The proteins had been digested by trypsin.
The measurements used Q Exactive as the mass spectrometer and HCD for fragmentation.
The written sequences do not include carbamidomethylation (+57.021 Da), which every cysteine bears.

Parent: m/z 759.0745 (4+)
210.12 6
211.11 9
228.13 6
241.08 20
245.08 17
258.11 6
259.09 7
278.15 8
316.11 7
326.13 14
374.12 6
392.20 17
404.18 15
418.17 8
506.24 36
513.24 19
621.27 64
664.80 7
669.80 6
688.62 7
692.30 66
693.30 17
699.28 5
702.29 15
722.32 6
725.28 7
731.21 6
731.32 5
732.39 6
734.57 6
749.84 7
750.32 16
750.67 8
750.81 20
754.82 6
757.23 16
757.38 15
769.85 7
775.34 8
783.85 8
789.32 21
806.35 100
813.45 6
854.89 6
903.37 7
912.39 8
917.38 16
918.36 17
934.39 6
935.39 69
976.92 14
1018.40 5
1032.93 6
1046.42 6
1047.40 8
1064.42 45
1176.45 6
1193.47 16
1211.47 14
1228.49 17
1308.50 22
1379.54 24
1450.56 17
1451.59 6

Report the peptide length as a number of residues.
Number of residues: 26.

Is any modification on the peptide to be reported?
Yes, the peptide bears oxidation on M11 and a diglycine remnant of ubiquitin on K12.

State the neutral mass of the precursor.
M = (m/z − 1.00728) × 4 = 3032.269 Da.

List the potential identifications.
QVDGDNSHVEM(ox)K(gg)LAADEEENADNNMK
Confidence in the match: 0.99
Close rivals: none close

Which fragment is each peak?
[(278.15, "y2+"), (392.20, "y3+"), (506.24, "y4+"), (621.27, "y5+"), (692.30, "y6+"), (806.35, "y7+"), (935.39, "y8+"), (1064.42, "y9+"), (1193.47, "y10+"), (1308.50, "y11+"), (1379.54, "y12+"), (1450.56, "y13+"), (976.92, "y16++"), (702.29, "y24++++"), (228.13, "b2+"), (1228.49, "b11+"), (789.32, "y7-NH3+"), (917.38, "y8-H2O+"), (918.36, "y8-NH3+"), (1046.42, "y9-H2O+"), (1047.40, "y9-NH3+"), (1176.45, "y10-NH3+"), (1032.93, "y17-NH3++"), (210.12, "b2-H2O+"), (211.11, "b2-NH3+"), (326.13, "b3-NH3+"), (418.17, "b8-H2O++"), (934.39, "b9-H2O+"), (1211.47, "b11-NH3+"), (783.85, "b13-NH3++"), (854.89, "b15-NH3++"), (912.39, "b16-NH3++"), (754.82, "precursor-NH3++++"), (241.08, "int. EE-H2O"), (245.08, "int. DE"), (258.11, "int. AAD"), (259.09, "int. EE"), (316.11, "int. ADE"), (374.12, "int. DEE")]